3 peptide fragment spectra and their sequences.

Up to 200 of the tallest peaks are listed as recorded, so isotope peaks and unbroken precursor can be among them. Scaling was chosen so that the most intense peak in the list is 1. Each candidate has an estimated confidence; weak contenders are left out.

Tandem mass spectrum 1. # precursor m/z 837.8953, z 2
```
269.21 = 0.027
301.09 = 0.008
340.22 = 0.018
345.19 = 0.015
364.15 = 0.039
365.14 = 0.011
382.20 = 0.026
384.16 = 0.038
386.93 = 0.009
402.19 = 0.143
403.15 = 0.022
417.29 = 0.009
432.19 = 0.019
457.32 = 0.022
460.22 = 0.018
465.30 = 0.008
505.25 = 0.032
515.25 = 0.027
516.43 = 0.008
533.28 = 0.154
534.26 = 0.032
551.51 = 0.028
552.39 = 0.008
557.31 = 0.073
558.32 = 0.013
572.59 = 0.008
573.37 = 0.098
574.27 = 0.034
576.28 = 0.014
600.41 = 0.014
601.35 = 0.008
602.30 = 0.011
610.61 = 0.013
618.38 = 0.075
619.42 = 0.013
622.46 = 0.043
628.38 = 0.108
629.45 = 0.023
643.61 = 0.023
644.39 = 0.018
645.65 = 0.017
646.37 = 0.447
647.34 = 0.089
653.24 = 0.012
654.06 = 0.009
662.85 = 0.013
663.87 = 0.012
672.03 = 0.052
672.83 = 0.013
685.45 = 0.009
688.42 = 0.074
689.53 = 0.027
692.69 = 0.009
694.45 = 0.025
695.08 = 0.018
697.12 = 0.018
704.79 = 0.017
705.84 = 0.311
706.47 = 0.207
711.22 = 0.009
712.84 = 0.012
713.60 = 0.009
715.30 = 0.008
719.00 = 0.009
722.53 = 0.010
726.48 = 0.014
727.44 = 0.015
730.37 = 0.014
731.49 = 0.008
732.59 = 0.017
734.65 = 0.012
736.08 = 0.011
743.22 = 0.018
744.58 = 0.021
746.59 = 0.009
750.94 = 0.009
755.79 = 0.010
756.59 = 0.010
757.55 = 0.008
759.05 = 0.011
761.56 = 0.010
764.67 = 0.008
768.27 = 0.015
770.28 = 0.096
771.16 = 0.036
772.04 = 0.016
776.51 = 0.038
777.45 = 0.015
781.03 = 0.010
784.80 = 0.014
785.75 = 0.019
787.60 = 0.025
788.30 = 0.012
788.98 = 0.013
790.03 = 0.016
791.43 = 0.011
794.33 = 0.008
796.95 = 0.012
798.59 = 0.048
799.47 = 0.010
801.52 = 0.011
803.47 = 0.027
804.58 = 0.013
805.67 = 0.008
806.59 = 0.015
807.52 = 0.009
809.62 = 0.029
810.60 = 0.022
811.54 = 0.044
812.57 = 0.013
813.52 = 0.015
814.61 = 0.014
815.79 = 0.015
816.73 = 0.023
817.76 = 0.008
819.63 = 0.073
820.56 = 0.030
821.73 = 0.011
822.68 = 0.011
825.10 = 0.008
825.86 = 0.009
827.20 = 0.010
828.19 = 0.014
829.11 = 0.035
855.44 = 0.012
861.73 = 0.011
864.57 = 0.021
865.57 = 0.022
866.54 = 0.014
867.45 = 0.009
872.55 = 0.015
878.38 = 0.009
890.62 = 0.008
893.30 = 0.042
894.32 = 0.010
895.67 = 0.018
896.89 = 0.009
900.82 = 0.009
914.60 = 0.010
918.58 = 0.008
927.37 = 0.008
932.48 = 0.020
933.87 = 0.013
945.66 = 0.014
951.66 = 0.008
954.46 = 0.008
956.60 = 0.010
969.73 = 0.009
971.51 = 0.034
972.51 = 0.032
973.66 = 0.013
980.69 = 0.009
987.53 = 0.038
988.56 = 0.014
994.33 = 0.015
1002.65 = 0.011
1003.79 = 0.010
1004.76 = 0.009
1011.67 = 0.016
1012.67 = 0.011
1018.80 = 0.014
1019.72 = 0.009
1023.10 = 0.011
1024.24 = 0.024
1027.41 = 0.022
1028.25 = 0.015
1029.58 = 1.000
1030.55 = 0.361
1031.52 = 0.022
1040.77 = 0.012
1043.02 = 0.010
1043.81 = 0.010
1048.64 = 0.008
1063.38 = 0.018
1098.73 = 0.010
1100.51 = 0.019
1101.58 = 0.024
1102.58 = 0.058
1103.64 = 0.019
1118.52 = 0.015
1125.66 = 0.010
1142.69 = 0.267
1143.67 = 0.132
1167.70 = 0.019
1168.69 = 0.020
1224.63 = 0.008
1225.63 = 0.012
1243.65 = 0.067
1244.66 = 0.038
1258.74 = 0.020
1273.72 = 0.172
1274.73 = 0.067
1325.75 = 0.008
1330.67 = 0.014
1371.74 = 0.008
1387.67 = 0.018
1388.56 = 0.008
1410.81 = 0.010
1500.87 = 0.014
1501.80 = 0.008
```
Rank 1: TYHMLPEDDGVLER - 0.99
Ions assigned: y5 (573.37) | y6 (688.42) | y7 (803.47) | y8 (932.48) | y9 (1029.58) | y10 (1142.69) | y11 (1273.72) | y12++ (705.84) | y13++ (787.60) | b3 (402.19) | b4 (533.28) | b5 (646.37) | b8 (987.53) | b9 (1102.58) | b3-H2O (384.16) | b4-H2O (515.25) | b5-H2O (628.38) | a4 (505.25) | a5 (618.38) | parent-H2O++ (829.11) | b3 13C (403.15) | b4 13C (534.26) | y5 13C (574.27) | b5-H2O 13C (629.45) | b5 13C (647.34) | y6 13C (689.53) | y7 13C (804.58) | b8 13C (988.56) | y9 13C (1030.55) | b9 13C (1103.64) | y10 13C (1143.67) | y11 13C (1274.73)

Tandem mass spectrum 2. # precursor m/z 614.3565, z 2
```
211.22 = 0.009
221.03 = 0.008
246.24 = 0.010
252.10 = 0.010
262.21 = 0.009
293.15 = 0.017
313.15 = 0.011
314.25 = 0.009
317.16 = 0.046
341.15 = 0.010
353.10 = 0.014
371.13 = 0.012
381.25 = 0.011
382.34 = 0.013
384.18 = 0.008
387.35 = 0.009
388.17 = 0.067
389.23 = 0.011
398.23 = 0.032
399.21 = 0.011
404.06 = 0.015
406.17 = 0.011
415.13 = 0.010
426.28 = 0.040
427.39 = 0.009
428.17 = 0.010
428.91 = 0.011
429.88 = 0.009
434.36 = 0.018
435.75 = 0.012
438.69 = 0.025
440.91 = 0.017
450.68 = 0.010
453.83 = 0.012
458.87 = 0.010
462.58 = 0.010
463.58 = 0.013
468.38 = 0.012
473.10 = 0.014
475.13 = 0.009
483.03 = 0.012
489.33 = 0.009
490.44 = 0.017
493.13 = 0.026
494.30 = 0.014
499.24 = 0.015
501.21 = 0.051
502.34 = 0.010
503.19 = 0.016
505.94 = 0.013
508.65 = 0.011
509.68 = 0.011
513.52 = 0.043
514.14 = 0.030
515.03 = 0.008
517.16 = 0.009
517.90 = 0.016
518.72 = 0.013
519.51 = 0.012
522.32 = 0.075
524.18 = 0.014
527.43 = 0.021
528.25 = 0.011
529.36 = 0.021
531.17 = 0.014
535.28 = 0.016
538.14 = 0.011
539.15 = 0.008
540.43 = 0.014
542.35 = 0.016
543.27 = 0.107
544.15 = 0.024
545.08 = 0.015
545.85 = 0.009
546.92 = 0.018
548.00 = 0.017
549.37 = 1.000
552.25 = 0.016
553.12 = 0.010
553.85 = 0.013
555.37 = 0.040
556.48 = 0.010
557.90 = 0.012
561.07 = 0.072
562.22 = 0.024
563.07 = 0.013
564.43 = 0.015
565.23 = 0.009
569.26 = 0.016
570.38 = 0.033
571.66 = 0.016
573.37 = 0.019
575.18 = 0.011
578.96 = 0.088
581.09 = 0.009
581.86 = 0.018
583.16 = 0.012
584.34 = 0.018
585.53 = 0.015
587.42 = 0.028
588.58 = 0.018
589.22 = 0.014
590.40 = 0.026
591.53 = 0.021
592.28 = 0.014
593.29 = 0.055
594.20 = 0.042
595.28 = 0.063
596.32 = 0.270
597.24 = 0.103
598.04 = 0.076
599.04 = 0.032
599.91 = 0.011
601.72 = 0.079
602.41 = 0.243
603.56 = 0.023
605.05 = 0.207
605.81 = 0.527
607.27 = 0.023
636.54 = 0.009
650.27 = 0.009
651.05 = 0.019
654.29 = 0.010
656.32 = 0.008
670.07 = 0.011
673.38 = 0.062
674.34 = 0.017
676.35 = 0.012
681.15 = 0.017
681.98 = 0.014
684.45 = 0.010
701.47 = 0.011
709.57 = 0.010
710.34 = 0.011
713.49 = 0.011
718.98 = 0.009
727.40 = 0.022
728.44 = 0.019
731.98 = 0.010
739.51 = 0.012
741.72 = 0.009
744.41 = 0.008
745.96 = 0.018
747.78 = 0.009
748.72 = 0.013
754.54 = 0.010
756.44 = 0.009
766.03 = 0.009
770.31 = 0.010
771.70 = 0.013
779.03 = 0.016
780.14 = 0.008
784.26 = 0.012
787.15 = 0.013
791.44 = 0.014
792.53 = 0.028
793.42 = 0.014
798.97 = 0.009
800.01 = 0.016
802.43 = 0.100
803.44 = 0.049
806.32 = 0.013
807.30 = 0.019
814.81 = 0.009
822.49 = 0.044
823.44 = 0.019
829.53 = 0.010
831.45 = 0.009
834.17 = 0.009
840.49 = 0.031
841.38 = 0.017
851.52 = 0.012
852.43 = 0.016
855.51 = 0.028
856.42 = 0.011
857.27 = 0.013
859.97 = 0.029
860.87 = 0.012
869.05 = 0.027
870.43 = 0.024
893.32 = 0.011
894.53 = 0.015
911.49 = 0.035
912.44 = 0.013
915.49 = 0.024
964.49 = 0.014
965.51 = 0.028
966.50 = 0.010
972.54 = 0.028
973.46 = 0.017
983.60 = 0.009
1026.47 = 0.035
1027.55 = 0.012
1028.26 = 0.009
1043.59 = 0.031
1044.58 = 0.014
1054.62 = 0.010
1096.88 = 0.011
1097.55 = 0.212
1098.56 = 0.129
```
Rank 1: LAAGLEATLAAAR - 0.99
Ions assigned: y3 (317.16) | y4 (388.17) | y5 (501.21) | y6 (602.41) | y7 (673.38) | y8 (802.43) | y9 (915.49) | y10 (972.54) | y11 (1043.59) | y11++ (522.32) | b5 (426.28) | b6 (555.37) | b8 (727.40) | b9 (840.49) | b10 (911.49) | y11-NH3 (1026.47) | y12-NH3 (1097.55) | b9-H2O (822.49) | a5 (398.23) | parent-H2O++ (605.81) | y4 13C (389.23) | b5 13C (427.39) | y5 13C (502.34) | b6 13C (556.48) | y6 13C (603.56) | y7 13C (674.34) | y8 13C (803.44) | b9-H2O 13C (823.44) | b9 13C (841.38) | b10 13C (912.44) | y10 13C (973.46) | y11-NH3 13C (1027.55) | y11 13C (1044.58) | y12-NH3 13C (1098.56)

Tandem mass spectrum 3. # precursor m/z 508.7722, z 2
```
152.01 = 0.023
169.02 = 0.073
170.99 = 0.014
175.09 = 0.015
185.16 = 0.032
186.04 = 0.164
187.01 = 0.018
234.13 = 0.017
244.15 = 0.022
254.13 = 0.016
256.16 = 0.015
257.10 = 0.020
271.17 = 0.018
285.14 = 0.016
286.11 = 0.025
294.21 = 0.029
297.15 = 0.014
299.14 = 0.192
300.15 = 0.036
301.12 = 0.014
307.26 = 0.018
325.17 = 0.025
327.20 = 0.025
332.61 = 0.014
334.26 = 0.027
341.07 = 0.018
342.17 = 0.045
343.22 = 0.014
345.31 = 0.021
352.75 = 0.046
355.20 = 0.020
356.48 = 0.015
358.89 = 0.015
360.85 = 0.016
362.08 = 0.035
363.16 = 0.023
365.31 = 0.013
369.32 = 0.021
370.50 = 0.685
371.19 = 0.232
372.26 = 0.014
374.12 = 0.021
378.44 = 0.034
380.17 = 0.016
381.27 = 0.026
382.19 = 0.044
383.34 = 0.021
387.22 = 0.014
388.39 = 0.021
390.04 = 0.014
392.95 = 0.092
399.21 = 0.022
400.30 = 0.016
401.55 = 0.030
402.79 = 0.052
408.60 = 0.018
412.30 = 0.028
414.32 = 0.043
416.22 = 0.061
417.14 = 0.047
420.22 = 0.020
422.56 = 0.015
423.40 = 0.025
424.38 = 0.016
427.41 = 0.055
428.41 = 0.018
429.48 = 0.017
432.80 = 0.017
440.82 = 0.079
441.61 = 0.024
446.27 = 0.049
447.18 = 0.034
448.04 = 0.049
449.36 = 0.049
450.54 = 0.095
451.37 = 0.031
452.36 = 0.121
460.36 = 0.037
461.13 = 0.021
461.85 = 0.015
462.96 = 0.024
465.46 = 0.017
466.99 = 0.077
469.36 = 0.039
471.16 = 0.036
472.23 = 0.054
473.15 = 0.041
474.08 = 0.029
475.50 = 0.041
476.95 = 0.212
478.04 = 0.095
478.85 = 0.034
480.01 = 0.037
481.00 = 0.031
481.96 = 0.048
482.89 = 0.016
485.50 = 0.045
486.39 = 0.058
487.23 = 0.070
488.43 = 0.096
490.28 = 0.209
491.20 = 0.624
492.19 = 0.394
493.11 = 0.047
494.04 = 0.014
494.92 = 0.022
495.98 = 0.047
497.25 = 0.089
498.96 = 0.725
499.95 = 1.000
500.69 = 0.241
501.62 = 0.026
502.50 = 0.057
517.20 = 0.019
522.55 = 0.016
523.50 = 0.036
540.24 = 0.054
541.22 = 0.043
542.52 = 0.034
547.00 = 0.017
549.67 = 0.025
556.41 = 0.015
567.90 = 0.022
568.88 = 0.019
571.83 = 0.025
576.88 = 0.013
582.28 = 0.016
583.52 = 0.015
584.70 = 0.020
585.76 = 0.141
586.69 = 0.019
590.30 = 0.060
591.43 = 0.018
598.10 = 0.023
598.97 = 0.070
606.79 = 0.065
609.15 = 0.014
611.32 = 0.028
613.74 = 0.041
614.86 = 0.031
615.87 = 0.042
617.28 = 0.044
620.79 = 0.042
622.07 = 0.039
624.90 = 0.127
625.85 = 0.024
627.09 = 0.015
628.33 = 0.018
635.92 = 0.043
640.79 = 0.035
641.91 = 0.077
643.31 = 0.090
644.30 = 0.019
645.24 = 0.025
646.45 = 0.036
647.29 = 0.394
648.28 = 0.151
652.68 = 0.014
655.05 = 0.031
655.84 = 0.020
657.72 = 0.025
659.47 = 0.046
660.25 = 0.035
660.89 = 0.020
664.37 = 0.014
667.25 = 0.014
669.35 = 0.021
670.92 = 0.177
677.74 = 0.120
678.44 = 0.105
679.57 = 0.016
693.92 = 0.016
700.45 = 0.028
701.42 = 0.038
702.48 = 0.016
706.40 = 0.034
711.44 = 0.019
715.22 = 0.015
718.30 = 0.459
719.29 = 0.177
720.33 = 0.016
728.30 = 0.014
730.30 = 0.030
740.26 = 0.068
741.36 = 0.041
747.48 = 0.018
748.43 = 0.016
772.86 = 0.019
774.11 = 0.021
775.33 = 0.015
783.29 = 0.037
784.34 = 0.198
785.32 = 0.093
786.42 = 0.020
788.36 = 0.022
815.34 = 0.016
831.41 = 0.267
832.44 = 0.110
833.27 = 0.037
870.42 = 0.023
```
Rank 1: GQLAGLDQSK - 0.99
Ions assigned: y3 (362.08) | y5 (590.30) | y6 (647.29) | y7 (718.30) | y8 (831.41) | b2 (186.04) | b3 (299.14) | b6 (540.24) | b8 (783.29) | b9 (870.42) | b2-NH3 (169.02) | a4 (342.17) | parent-H2O++ (499.95) | y5 13C (591.43) | y6 13C (648.28) | y7 13C (719.29) | y8 13C (832.44)

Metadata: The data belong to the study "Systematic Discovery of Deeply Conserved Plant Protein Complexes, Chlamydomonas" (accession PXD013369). This sample is of Chlamydomonas reinhardtii origin. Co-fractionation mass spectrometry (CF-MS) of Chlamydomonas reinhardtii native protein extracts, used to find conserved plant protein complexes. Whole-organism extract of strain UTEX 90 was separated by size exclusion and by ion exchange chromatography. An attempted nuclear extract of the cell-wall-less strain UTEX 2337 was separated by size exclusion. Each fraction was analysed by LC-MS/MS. Proteolytic enzyme: trypsin. Fragment m/z values are accurate only to about 0.5.